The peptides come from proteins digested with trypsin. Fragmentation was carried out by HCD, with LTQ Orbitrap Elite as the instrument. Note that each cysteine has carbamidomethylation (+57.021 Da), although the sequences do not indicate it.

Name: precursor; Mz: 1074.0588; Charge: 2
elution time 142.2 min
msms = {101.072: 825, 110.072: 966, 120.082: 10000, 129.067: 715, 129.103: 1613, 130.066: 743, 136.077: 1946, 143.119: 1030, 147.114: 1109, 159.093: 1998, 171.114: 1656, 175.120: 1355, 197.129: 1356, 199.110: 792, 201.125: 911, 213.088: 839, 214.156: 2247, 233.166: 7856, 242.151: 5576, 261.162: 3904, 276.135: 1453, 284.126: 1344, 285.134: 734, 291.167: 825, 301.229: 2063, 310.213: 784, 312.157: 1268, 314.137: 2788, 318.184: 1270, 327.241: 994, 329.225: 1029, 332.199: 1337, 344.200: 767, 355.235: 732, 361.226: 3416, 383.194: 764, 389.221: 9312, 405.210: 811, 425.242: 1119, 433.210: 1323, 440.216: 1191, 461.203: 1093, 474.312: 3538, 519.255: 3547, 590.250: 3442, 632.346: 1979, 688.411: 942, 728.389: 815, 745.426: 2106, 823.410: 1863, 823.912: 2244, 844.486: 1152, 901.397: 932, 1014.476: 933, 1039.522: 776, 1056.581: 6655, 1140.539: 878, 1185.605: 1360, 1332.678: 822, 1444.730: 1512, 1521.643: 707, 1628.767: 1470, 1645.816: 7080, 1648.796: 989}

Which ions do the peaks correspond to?
120.082 imm F | 389.221 b4+ | 233.166 a2+ | 1645.816 y15+ | 1056.581 y10+ | 242.151 int(IAG) | 261.162 b2+ | 519.255 y5+ | 590.250 int(PTDFE) | 361.226 a4+ | 314.137 int(PTD) | 823.912 y15++ M+1 | 745.426 y7+ | 632.346 y6+ | 823.410 y15++ | 171.114 int(GI) | 129.103 y1-H2O+ | 1628.767 y15-NH3+ | 1185.605 y11+ | 332.199 b3+ | 312.157 int(PDV) | 844.486 y8+ | 425.242 int(PDVL) | 147.114 y1+ | 461.203 int(PTDF) | 143.119 int(GI-CO) | 213.088 int(PD) | 101.072 int(AG-CO) | 291.167 y3+ | 1332.678 y12+ | 728.389 y7-NH3+ | 405.210 y4+ | 199.110 int(PT) | 355.235 int(IAGI) | 129.067 int(AG)

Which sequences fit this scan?
1. FIAGIPTDFEPDVLINNSGK: 0.99